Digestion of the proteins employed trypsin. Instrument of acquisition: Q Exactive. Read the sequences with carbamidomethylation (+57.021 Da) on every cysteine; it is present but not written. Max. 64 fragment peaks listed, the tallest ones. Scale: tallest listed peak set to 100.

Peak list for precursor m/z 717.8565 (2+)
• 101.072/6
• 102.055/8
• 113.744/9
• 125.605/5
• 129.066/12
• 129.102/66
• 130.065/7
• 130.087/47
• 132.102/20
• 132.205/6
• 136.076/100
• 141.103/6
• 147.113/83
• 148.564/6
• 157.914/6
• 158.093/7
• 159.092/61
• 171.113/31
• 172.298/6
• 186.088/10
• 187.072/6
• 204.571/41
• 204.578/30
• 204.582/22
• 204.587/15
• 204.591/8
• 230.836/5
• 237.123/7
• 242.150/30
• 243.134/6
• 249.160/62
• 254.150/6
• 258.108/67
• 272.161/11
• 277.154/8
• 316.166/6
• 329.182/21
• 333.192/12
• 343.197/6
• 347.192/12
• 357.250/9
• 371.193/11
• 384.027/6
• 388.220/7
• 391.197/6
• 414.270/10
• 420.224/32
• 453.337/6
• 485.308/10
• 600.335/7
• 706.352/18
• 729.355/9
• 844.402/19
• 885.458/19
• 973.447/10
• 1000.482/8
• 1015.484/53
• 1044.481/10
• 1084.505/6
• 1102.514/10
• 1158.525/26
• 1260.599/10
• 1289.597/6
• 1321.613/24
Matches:
1. IGTYDRPPDSWK, probability 99%
Modified residues: none | Chemical formula: C65H95N17O20 | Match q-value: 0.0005 | Order not shown by the fragments: P7-D9
Ions assigned:
129.102,y1-H2O
130.087,y1-NH3
136.076,imm Y
147.113,y1
159.092,imm W
171.113,b2
254.150,b3-H2O
272.161,b3
316.166,y2-NH3
333.192,y2
420.224,y3
706.352,b6
729.355,y6
885.458,y7
1000.482,y8
1015.484,b9
1084.505,b10-H2O
1102.514,b10
1321.613,y11